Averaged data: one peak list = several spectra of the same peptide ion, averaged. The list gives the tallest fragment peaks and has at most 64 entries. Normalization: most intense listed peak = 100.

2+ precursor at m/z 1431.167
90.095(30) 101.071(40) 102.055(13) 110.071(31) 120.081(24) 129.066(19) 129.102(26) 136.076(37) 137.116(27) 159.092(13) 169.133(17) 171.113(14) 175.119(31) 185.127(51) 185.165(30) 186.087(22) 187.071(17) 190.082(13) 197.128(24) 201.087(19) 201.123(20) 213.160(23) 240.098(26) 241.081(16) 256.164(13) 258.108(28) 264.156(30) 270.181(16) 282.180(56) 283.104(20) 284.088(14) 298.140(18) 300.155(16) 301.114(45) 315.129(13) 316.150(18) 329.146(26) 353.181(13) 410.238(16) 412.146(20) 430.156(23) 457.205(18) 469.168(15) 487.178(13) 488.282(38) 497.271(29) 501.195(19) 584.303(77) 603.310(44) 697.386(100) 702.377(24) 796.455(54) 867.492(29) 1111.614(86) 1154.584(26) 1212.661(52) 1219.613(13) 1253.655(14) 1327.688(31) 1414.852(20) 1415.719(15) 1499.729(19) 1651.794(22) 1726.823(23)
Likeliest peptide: [+42.0106]-VLGENGQEAVGSM[+15.9949]GDDTPFAVLSSQPR[+42.0106] (prob. 0.60); else QASDTIDYSVGFTDM[+15.9949]ARLGDQVDGQR (prob. 0.10)
The evidence is split between these peptides.
Peak identities for the first candidate: 101.07 = Q immonium, 102.06 = E immonium, 120.08 = F immonium

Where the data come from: Taxon: Escherichia coli. Fragmentation = HCD.